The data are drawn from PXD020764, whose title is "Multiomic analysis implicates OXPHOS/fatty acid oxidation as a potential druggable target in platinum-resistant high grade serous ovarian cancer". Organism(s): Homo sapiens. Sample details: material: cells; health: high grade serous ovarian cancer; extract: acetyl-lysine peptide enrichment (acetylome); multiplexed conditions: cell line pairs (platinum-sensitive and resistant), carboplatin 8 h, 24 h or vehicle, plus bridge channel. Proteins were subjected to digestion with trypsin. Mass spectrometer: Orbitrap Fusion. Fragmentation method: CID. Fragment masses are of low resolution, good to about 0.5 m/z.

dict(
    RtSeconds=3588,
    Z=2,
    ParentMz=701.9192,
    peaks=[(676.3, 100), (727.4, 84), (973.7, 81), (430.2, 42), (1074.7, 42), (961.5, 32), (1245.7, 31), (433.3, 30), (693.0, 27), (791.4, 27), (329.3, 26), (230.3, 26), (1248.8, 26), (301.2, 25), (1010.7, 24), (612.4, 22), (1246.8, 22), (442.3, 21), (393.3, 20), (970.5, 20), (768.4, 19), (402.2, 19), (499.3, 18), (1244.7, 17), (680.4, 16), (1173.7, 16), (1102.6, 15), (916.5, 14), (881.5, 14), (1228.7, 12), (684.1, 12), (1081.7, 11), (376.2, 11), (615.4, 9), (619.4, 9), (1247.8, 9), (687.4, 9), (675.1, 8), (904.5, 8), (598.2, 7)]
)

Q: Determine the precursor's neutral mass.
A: Using (m/z − 1.00728) × 2, the mass is 1401.824 Da.

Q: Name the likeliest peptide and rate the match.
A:
* (tmt)-VLGIDGGEGK(tmt) (near certain, 99%)

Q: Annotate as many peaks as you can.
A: 301.2 a1; 329.3 b1; 376.2 y1; 433.3 y2; 442.3 b2; 499.3 b3; 612.4 b4; 619.4 y4; 676.3 y5; 693.0 precursor-H2O^2; 727.4 b5; 791.4 y6; 904.5 y7; 961.5 y8; 970.5 b8; 1074.7 y9

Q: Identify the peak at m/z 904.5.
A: For m/z 904.5, the assignment is y7: the last 7 residues (IDGGEGK), charge 1+.

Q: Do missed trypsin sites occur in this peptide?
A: No missed cleavages.

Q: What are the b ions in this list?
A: b1, b2, b3, b4, b5 and b8.

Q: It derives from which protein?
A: Alcohol dehydrogenase 1 (ADH1, P00330, Saccharomyces cerevisiae), residues 198 to 207.